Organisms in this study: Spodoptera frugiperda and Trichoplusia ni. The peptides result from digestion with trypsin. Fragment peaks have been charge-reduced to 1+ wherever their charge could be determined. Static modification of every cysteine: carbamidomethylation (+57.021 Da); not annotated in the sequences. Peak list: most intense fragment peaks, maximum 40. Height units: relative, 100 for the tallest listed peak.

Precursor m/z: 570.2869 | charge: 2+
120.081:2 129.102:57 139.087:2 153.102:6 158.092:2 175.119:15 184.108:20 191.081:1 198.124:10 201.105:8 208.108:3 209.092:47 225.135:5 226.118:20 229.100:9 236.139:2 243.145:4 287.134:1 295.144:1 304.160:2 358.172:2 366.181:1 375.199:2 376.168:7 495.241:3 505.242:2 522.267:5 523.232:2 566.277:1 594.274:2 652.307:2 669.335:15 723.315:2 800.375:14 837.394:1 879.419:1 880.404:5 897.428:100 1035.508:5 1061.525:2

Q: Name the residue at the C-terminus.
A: Residue: arginine (R).

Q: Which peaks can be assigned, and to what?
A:
m/z 120.081: imm F
m/z 158.092: y1-NH3
m/z 175.119: y1
m/z 201.105: int. PM-CO
m/z 225.135: b2-H2O
m/z 226.118: b2-NH3
m/z 229.100: int. PM
m/z 243.145: b2
m/z 287.134: y2-NH3
m/z 295.144: int. FF
m/z 304.160: y2
m/z 358.172: y3-NH3
m/z 366.181: int. FFA
m/z 375.199: y3
m/z 376.168: int. PMF
m/z 505.242: y4-NH3
m/z 522.267: y4
m/z 594.274: int. PMFFA
m/z 652.307: y5-NH3
m/z 669.335: y5
m/z 723.315: int. PMFFAE
m/z 800.375: y6
m/z 879.419: y7-H2O
m/z 880.404: y7-NH3
m/z 897.428: y7

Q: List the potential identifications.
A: NKPMFFAER, 0.99

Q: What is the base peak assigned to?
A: The signal at m/z 897.428 is annotated y7: the last 7 residues (PMFFAER), charge 1+.